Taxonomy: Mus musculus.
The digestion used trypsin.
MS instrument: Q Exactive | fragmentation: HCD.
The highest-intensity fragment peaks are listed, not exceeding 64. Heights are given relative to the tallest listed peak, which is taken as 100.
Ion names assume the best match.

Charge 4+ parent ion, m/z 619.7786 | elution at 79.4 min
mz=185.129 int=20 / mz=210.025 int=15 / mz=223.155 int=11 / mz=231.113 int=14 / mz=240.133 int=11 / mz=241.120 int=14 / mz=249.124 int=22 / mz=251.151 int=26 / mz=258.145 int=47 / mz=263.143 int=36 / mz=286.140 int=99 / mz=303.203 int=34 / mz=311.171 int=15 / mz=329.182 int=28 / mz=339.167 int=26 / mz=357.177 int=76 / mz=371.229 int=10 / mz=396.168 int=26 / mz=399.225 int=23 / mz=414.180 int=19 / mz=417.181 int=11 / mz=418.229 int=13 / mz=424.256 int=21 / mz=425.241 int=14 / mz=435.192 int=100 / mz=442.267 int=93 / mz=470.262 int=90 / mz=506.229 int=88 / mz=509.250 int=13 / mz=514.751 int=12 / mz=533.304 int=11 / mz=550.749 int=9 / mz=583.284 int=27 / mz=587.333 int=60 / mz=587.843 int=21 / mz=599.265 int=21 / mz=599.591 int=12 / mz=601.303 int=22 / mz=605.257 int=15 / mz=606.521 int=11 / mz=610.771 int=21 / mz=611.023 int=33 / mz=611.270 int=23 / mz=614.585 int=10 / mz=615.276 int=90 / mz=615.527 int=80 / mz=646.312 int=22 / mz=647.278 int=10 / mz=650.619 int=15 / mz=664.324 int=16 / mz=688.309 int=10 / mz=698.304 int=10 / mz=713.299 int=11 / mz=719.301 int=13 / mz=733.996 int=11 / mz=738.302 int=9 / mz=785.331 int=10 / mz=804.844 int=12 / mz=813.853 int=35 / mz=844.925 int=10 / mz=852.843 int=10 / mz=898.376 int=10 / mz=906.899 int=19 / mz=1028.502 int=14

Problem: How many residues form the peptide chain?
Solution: Residues: 22.

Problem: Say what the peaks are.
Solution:
303.203  y3 +GVK
418.229  y4 +D
1028.502  y10
514.751  y10++
583.284  y11++ +H
698.304  y13++ +DD
785.331  y15++ +SS
813.853  y16++ +G
906.899  y17++ +W
650.619  y18+++ +H
688.309  y19+++ +L
733.996  y20+++ +H
550.749  y20++++
414.180  b3 +Q[Deamidated]FH
664.324  b5 +LH
804.844  y16-H2O++
898.376  y17-NH3++
396.168  b3-H2O
509.250  b4-H2O
646.312  b5-H2O
647.278  b11-H2O++
852.843  b15-NH3++
249.124  a2
615.276  precursor-H2O++++
615.527  precursor-NH3++++

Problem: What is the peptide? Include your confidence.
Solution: Q[Deamidated]FHLHWGSSDDHGSEHTVDGVK [98%]